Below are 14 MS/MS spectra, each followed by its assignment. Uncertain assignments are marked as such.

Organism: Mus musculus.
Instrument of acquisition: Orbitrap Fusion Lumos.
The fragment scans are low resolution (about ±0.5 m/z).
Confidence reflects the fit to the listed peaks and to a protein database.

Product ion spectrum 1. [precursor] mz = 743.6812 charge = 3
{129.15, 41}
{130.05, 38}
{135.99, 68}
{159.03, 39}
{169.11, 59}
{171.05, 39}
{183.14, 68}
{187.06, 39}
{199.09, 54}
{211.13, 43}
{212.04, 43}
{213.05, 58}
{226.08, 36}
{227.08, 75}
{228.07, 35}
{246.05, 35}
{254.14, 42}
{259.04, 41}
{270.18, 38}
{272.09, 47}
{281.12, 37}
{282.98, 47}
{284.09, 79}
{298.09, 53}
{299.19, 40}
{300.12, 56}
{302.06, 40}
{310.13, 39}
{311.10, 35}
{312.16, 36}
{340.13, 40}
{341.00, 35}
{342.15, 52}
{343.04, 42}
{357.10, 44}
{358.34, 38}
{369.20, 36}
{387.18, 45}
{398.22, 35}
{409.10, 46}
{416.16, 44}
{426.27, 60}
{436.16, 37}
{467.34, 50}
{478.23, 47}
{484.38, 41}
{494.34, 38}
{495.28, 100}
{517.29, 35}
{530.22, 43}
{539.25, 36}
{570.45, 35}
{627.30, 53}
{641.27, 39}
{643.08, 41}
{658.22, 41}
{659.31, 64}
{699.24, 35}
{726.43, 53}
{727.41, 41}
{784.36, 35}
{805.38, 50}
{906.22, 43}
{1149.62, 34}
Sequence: LGT(ph)EEFPLIDQTFYPNHK
Confidence: 60%
Other possibilities: LGTEEFPLIDQT(ph)FYPNHK [40%]
Taxon: Mus musculus
Ion assignments under the best match: 135.99 imm. Y; 171.05 b2; 254.14 b3-H3PO4; 284.09 y2; 398.22 y3; 495.28 y4; 658.22 y5; 805.38 y6; 906.22 y7; 1149.62 y9

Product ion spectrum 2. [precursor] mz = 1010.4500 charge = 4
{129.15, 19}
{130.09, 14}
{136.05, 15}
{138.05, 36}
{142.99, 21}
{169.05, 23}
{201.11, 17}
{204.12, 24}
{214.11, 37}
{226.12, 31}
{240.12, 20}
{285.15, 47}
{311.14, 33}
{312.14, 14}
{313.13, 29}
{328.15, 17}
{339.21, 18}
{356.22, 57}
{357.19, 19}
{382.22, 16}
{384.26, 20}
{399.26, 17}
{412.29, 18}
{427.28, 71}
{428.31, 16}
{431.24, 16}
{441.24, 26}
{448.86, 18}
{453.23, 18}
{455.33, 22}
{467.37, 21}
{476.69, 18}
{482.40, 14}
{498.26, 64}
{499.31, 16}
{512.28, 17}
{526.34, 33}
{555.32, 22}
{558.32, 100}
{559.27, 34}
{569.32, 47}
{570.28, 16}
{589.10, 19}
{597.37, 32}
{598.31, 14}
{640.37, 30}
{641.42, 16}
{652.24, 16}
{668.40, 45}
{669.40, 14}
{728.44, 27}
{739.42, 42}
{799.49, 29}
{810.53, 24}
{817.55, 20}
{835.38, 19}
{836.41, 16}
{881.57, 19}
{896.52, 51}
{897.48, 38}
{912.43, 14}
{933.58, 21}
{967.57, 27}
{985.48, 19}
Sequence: unknown

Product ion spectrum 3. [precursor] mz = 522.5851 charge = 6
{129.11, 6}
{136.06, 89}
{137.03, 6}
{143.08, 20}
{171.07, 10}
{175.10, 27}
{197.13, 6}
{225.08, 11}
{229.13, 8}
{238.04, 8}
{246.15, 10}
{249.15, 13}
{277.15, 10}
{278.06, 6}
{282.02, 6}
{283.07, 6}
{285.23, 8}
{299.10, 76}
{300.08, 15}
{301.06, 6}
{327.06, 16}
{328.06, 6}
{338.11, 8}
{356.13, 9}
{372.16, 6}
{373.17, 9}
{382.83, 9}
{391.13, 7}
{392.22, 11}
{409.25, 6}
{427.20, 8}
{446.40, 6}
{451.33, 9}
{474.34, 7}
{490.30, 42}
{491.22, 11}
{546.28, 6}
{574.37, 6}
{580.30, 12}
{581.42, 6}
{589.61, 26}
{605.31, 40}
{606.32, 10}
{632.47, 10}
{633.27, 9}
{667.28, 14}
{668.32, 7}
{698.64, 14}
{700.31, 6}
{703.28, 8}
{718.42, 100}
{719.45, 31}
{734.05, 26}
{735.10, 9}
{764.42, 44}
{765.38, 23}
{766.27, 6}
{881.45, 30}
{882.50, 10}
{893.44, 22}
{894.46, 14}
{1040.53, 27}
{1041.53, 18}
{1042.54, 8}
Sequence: no reliable match

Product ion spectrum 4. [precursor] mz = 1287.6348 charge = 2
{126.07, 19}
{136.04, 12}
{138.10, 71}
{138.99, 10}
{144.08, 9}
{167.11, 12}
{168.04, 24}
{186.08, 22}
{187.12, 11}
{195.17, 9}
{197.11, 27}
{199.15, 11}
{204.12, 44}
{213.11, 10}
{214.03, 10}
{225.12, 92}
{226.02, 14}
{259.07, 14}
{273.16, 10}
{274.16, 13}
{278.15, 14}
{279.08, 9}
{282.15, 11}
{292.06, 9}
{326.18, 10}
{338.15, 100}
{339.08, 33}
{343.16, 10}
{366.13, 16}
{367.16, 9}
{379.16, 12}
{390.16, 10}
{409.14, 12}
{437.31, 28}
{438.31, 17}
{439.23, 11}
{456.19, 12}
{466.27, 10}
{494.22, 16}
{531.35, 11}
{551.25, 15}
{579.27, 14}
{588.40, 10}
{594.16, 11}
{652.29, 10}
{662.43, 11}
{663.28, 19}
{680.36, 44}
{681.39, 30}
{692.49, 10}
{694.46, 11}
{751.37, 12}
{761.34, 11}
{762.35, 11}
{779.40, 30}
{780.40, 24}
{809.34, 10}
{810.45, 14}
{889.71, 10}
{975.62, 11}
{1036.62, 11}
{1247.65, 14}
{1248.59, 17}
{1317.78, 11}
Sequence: SHLVNEVPVLAS(ph)PDLLSEVSEMK with an M+1 precursor
Confidence: 90%
Other possibilities: none
Cleavages seen: 11 of 22
Taxon: Mus musculus
Ion assignments: 197.11 a2; 225.12 b2; 278.15 y2; 338.15 b3; 390.16 y3-NH3; 437.31 b4; 494.22 y4; 551.25 b5; 652.29 a6; 663.28 b6-NH3; 680.36 b6; 694.46 y13-H3PO4++; 751.37 a7; 761.34 b7-H2O; 779.40 b7; 809.34 y7; 975.62 b9; 1247.65 y11

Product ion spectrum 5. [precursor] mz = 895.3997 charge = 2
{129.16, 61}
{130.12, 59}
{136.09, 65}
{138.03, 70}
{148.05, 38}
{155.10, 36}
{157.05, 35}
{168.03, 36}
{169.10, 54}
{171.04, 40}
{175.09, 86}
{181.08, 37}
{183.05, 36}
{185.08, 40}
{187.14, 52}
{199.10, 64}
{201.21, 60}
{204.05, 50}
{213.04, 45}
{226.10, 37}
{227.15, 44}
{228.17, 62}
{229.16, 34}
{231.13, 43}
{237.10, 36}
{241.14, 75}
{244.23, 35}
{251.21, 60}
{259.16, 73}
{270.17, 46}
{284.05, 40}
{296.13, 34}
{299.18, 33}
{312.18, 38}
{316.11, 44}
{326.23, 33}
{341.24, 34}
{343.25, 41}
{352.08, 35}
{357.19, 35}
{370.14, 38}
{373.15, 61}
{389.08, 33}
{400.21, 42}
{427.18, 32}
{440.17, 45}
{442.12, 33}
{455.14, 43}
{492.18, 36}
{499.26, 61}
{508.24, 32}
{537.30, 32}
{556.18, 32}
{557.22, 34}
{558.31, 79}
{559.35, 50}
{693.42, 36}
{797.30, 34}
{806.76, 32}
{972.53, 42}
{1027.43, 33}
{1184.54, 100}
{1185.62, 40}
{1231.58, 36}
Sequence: unidentified

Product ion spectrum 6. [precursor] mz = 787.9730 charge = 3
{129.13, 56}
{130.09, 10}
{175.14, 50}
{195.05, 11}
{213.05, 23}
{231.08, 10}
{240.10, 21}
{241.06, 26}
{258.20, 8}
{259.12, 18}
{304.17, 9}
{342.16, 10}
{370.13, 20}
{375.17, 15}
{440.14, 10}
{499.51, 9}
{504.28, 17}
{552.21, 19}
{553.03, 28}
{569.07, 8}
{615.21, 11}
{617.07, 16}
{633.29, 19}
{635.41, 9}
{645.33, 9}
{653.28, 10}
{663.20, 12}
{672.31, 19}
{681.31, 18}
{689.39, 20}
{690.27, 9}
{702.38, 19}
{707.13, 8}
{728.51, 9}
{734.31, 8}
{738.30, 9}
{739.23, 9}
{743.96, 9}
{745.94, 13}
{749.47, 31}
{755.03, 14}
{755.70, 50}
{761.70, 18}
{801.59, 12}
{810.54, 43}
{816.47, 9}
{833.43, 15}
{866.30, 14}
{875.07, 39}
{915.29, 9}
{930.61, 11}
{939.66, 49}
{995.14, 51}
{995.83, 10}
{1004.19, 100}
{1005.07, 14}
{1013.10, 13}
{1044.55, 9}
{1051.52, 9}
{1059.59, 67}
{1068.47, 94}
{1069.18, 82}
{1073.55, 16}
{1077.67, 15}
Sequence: KEEEEEEEENRMS(ph)EEAER
Confidence: 99%
Other possibilities: none
Cleavages seen: 7 of 17
Taxon: Mus musculus
Ion assignments: 175.14 y1; 240.10 b2-H2O; 241.06 b2-NH3; 258.20 b2; 304.17 y2; 370.13 b3-NH3; 375.17 y3; 504.28 y4; 633.29 y5; 645.33 b5; 702.38 y6-H3PO4 or y16+++; 755.70 p-H3PO4+++; 810.54 y13-H3PO4++; 816.47 b13-H3PO4++; 833.43 y7-H3PO4; 875.07 y14-H3PO4++; 939.66 y15-H3PO4++; 1004.19 y16-H3PO4++; 1068.47 y17-H3PO4++

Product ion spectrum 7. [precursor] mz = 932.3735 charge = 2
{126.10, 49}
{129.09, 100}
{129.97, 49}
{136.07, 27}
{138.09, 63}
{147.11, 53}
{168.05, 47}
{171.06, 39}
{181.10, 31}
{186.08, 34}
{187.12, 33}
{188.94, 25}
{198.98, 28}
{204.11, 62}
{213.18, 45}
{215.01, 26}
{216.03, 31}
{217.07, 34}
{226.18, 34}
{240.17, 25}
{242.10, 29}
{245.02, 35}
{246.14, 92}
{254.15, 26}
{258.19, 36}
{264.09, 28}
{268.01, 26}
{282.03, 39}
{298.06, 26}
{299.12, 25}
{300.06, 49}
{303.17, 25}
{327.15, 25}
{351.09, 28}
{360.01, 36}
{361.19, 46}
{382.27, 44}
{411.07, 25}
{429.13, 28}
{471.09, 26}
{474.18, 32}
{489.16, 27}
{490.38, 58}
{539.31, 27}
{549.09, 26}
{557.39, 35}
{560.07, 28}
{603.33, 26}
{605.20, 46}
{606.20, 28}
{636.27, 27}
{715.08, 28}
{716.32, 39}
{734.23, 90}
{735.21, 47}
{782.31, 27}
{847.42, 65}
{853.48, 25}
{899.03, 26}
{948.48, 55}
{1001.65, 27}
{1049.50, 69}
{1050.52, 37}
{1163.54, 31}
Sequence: ESTES(ph)SNTTIEDEDVK
Confidence: 50%
Other possibilities: EST(ph)ESSNTTIEDEDVK [35%]; ESTESS(ph)NTTIEDEDVK [10%]
Taxon: Mus musculus
Ion assignments under the best match: 129.09 y1-H2O; 147.11 y1; 188.94 a2; 198.98 b2-H2O; 217.07 b2; 246.14 y2; 300.06 b3-H2O; 361.19 y3; 429.13 b4-H2O; 490.38 y4; 603.33 b6-H3PO4; 605.20 y5; 734.23 y6; 735.21 y6 iso1; 847.42 y7; 948.48 y8; 1049.50 y9; 1050.52 y9 iso1; 1163.54 y10

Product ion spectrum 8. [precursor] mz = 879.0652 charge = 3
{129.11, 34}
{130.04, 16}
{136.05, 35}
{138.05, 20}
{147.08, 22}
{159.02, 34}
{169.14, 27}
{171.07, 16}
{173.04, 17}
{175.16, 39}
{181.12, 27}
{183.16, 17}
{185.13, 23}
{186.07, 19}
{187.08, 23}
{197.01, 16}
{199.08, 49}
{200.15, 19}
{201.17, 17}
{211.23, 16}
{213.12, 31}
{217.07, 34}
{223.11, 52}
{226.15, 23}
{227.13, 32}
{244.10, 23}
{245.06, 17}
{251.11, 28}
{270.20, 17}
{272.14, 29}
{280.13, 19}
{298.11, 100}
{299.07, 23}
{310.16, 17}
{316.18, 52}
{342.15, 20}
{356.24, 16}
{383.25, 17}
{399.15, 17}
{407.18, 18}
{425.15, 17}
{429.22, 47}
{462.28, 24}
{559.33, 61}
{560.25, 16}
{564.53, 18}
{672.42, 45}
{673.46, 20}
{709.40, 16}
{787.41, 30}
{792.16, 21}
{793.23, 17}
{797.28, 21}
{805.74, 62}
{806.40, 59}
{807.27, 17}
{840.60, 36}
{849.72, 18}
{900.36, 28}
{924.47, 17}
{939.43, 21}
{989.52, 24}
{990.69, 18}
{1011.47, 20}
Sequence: unidentified

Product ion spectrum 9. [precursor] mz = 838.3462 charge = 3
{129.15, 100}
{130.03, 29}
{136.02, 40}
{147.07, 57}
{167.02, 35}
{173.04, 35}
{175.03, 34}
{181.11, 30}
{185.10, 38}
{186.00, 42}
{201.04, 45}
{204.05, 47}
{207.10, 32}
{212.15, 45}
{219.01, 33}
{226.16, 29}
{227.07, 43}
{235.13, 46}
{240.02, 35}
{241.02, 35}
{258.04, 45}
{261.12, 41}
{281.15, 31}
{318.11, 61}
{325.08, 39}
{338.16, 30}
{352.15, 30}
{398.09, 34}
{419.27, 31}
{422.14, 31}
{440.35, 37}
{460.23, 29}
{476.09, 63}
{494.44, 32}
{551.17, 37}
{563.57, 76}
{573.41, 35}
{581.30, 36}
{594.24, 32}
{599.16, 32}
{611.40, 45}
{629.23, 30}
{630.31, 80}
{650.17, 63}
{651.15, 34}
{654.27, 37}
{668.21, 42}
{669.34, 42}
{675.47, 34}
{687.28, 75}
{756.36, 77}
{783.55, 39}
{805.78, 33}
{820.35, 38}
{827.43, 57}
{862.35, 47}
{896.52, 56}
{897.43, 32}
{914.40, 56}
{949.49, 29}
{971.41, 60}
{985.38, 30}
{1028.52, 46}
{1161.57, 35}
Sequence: TSSFAEPGGGGGGGGGGPGGSAS(ph)GPGGTGGGK
Confidence: 85%
Other possibilities: TSSFAEPGGGGGGGGGGPGGS(ph)ASGPGGTGGGK [15%]
Cleavages seen: 8 of 31
Taxon: Mus musculus
Ion assignments under the best match: 147.07 y1; 204.05 y2; 261.12 y3; 318.11 y4; 419.27 y5; 630.31 y8; 687.28 y9; 783.55 y21++; 805.78 p-H3PO4+++; 971.41 y13-H3PO4

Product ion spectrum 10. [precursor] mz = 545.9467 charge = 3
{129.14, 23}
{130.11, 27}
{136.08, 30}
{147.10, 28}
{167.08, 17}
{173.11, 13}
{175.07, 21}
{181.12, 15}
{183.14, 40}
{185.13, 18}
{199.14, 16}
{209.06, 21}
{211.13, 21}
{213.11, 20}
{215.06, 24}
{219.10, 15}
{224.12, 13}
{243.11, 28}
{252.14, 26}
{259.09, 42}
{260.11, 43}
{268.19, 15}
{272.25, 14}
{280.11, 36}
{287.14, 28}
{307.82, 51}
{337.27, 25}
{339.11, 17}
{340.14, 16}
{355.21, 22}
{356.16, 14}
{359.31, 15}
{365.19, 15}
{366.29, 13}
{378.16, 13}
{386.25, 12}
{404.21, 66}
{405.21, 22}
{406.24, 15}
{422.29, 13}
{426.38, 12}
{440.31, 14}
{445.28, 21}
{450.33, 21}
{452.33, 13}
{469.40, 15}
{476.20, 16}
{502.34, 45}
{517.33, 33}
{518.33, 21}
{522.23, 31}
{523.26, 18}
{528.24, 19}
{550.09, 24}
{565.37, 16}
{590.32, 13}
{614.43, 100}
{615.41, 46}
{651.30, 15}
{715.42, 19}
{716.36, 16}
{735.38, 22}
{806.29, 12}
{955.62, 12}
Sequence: ATS(ph)PLIEETPIGSIK
Confidence: 95%
Other possibilities: none
Cleavages seen: 7 of 14
Taxon: Mus musculus
Ion assignments: 130.11 y1-NH3; 147.10 y1; 173.11 b2; 243.11 y2-NH3; 259.09 y5++; 260.11 y2; 307.82 y6++; 339.11 b4-H3PO4; 386.25 y4-H2O; 404.21 y4; 405.21 y4 iso1; 452.33 b8-H2O++ or b5-H3PO4; 517.33 y5; 522.23 a5; 565.37 b6-H3PO4; 614.43 y6; 615.41 y6 iso1; 715.42 y7

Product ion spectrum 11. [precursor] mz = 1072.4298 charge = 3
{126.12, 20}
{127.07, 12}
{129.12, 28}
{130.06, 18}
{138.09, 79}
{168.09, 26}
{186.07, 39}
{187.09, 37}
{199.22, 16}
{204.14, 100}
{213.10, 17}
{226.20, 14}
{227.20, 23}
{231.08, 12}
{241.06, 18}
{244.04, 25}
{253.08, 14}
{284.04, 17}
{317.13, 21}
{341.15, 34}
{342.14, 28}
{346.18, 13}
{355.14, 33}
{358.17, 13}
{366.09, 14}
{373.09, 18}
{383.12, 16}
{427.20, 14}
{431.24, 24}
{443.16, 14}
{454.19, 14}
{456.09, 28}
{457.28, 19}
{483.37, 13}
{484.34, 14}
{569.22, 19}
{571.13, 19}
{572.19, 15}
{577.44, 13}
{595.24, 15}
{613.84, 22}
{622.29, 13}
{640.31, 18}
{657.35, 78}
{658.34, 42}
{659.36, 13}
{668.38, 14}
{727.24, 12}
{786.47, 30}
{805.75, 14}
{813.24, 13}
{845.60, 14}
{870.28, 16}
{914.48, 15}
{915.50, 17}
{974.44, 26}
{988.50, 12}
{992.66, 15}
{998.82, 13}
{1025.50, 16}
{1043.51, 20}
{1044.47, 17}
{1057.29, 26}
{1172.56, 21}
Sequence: none found

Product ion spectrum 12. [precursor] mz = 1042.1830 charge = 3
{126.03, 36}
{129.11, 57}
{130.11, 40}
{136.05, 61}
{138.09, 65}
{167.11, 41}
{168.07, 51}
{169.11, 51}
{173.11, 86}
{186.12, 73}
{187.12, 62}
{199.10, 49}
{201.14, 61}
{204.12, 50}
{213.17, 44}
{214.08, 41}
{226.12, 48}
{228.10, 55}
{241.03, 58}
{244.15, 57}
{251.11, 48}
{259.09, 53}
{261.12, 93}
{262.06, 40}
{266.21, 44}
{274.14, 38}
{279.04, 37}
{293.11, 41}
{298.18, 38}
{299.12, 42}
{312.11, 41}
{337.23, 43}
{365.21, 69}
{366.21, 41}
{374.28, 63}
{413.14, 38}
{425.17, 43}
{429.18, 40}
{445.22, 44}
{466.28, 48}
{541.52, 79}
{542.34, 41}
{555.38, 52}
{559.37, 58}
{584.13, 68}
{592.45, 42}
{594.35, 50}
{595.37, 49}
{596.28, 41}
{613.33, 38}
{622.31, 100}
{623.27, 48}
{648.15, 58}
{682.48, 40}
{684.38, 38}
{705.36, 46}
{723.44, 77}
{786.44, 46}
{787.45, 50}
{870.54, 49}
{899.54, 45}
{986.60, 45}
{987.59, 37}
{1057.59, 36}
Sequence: no peptide assigned

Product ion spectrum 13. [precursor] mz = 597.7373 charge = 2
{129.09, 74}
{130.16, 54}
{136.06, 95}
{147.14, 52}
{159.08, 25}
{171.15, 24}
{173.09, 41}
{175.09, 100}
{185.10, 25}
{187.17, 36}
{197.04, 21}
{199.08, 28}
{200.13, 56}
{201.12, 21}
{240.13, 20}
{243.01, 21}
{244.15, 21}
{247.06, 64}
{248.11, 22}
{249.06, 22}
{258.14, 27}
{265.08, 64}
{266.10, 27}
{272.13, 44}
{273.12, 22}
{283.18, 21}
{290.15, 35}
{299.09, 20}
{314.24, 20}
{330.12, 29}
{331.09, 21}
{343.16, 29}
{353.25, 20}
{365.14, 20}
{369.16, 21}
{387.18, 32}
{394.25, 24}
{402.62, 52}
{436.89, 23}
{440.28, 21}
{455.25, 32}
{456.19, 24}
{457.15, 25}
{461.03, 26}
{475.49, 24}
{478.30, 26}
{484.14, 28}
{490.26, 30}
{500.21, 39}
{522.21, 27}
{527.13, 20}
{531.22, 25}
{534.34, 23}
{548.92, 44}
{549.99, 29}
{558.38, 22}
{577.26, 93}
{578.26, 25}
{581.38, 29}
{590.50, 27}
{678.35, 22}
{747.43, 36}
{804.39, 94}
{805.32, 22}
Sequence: EYGS(ph)TSSIDR
Confidence: 90%
Other possibilities: EYGST(ph)SSIDR [5%]
Cleavages seen: 5 of 9
Taxon: Mus musculus
Ion assignments under the best match: 136.06 imm. Y; 175.09 y1; 265.08 a2; 290.15 y2; 490.26 y4; 548.92 p-H3PO4++; 577.26 y5; 578.26 y5 iso1; 678.35 y6; 747.43 y7-H3PO4; 804.39 y8-H3PO4; 805.32 y8-H3PO4 iso1

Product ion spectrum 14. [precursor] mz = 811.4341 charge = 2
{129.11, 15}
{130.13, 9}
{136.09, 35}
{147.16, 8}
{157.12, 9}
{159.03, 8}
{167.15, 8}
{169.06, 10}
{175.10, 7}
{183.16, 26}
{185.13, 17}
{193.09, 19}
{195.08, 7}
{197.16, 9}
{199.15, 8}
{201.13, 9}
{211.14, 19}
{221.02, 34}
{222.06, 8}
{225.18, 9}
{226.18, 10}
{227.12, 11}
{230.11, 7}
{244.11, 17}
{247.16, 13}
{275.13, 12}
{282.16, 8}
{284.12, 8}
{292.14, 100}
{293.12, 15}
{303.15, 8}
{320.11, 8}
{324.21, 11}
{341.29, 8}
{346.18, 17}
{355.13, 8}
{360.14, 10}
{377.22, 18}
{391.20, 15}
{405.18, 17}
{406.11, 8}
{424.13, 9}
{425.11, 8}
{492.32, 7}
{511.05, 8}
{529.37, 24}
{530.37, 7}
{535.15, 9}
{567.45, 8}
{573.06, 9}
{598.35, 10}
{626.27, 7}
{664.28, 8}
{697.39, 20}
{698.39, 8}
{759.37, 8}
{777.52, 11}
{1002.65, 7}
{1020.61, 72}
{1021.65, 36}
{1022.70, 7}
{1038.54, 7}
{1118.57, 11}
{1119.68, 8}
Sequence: GYALVPIIVS(ph)PSTPK
Confidence: 95%
Other possibilities: none
Cleavages seen: 7 of 14
Taxon: Mus musculus
Ion assignments: 129.11 y1-H2O; 136.09 imm. Y; 147.16 y1; 193.09 a2; 221.02 b2; 226.18 y2-H2O; 227.12 y2-NH3; 244.11 y2; 292.14 b3; 377.22 a4; 405.18 b4; 529.37 y5; 530.37 y5 iso1; 598.35 y6-H3PO4; 697.39 y7-H3PO4; 698.39 y7-H3PO4 iso1; 1020.61 y10-H3PO4; 1118.57 y10